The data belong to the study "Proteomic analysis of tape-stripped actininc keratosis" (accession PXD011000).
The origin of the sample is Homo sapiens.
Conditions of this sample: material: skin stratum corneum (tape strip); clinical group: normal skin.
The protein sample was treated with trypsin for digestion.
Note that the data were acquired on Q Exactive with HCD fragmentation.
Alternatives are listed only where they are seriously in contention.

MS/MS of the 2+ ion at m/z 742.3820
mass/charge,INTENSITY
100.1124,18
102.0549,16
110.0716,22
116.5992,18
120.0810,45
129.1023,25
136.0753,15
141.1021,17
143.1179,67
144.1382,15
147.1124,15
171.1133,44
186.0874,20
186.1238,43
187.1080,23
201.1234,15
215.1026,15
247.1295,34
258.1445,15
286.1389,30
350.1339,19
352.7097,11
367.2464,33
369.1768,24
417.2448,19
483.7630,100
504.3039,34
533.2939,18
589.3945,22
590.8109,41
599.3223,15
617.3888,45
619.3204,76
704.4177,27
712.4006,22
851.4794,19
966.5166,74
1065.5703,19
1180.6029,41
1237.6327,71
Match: RPIHLSFDVDGLD, probability 99%
Elemental formula: C66H102N18O21; Theoretical neutral mass: 1482.7467 Da; Error: +1.9 ppm; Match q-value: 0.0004; Species: Homo sapiens; Observed mass: 1482.749 Da; Specificity: one end was not made by the enzyme; Residues the ladder does not order: R1-I3, L12-D13
Fragment assignments:
247.1295,y2
367.2464,b3
504.3039,b4
617.3888,b5
704.4177,b6
352.7097,b6^2+
851.4794,b7
966.5166,b8
483.7630,b8^2+
1065.5703,b9
533.2939,b9^2+
1180.6029,b10
590.8109,b10^2+
1237.6327,b11
619.3204,b11^2+
286.1389,y3-H2O
417.2448,b7-H2O^2+
589.3945,a5
143.1179,internal GL-CO
171.1133,internal GL
187.1080,internal DV-CO
201.1234,internal LS
215.1026,internal DV
350.1339,internal SFD
110.0716,immonium H
120.0810,immonium F